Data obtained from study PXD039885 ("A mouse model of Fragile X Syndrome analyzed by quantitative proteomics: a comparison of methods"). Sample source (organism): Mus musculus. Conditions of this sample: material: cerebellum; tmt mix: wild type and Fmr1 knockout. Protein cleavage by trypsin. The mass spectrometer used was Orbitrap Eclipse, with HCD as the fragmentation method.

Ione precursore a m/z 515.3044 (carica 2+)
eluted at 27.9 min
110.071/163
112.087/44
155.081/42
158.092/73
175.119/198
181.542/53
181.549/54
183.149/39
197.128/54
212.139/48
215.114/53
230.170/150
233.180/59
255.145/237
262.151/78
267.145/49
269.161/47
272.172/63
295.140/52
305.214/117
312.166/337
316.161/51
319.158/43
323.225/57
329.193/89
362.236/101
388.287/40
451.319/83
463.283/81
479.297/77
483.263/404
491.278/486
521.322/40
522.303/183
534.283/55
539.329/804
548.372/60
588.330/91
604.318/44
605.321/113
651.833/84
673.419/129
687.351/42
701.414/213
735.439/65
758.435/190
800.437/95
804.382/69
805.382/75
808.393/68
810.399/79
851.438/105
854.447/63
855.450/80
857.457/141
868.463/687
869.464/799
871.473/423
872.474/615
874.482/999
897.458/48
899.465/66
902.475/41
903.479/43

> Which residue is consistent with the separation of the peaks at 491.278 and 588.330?
The gap equals 97.052 and corresponds to proline (P), which has a residue mass of 97.053.

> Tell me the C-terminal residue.
Arginine (R)

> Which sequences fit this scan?
* (tmtpro)-GEPLGPR [0.99]

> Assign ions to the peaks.
112.087 = R-NH3 immonium, 158.092 = y1-NH3, 175.119 = y1, 255.145 = y2-NH3, 272.172 = y2, 305.214 = tag ion, 312.166 = y3-NH3, 329.193 = y3, 362.236 = b1, 463.283 = a2, 491.278 = b2, 522.303 = y5-NH3, 539.329 = y5, 588.330 = b3, 673.419 = a4, 701.414 = b4, 758.435 = b5

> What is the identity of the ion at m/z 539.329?
m/z 539.329, ion y5, the last 5 residues (PLGPR), charge 1+.

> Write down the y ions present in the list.
y1, y2, y3 and y5.

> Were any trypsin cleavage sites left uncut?
No.

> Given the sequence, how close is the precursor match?
The m/z calculates to 515.3042, so the error is +0.3 ppm.